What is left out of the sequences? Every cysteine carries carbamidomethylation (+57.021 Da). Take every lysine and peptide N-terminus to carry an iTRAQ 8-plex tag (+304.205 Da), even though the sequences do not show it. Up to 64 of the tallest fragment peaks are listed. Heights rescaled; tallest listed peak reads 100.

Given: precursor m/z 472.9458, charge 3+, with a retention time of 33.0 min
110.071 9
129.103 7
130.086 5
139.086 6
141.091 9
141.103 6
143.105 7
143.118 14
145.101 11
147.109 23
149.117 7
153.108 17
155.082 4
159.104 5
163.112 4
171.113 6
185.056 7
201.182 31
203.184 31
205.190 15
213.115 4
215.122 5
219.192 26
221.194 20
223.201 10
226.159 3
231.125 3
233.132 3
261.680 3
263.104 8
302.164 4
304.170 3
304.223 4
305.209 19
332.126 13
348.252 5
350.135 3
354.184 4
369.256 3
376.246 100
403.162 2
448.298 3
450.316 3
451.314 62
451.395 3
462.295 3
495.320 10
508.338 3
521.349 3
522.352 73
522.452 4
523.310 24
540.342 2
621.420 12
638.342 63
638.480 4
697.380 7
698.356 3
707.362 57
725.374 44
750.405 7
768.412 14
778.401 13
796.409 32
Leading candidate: AFDSAVAK
ID confidence: 99%
Formula: C50[13C]14H105N15[15N]2O18 | Explained intensity: 61% | Cleavages seen: 7 of 7 | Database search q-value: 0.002 | Precursor neutral mass: 1415.816 Da
Peak labels: 376.246: b1, 522.352: y2, 638.342: b3, 451.314: y1, 707.362: b4-H2O, 725.374: b4, 796.409: b5, 523.310: b2, 305.209: whole tag, 768.412: a5, 143.118: int(AV-CO), 778.401: b5-H2O, 621.420: y3, 495.320: a2, 697.380: a4, 171.113: int(AV), 348.252: a1, 350.135: int(FDS), 261.680: y2++, 226.159: y1++

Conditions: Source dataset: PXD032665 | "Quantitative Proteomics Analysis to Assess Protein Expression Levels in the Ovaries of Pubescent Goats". The sample analysed here came from Capra hircus. Sample conditions: strain: Anhui white goat; material: ovary; itraq mix: prepubertal and pubertal ovaries. Digestion: trypsin. Instrument: Q Exactive HF.